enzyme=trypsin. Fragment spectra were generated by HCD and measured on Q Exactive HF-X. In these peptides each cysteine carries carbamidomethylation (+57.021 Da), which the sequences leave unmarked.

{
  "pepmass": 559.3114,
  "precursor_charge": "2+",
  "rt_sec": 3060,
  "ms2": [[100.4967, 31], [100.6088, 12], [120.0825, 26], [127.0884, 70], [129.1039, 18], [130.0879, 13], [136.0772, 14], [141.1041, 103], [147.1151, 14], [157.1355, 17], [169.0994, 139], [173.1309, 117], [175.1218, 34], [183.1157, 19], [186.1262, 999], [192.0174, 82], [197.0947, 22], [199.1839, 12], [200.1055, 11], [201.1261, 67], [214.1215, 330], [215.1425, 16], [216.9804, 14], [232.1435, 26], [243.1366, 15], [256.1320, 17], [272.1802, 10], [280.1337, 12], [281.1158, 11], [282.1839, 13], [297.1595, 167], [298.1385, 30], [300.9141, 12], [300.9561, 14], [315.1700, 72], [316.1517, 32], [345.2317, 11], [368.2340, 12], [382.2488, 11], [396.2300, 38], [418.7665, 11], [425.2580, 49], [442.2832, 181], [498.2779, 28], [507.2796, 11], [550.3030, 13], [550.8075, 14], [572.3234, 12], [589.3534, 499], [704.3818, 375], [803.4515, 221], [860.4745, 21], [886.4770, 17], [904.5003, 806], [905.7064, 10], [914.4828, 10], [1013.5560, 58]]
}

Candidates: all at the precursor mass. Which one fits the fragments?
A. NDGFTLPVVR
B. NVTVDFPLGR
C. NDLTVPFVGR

NVTVDFPLGR, choice B.

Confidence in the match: very high
Fragment annotation:
175.1218	y1 +R
232.1435	y2 +G
345.2317	y3 +L
442.2832	y4 +P
589.3534	y5 +F
704.3818	y6 +D
803.4515	y7 +V
904.5003	y8 +T
214.1215	b2 +NV
315.1700	b3 +T
886.4770	b8
425.2580	y4-17
572.3234	y5-17
197.0947	b2-17
297.1595	b3-18
396.2300	b4-18
186.1262	a2
550.3030	prec-18(2+)
173.1309	int(VT-28)
183.1157	int(VT-18)
201.1261	int(VT)
316.1517	int(TVD)
120.0825	immonium F
550.8075	prec-18(2+) M+1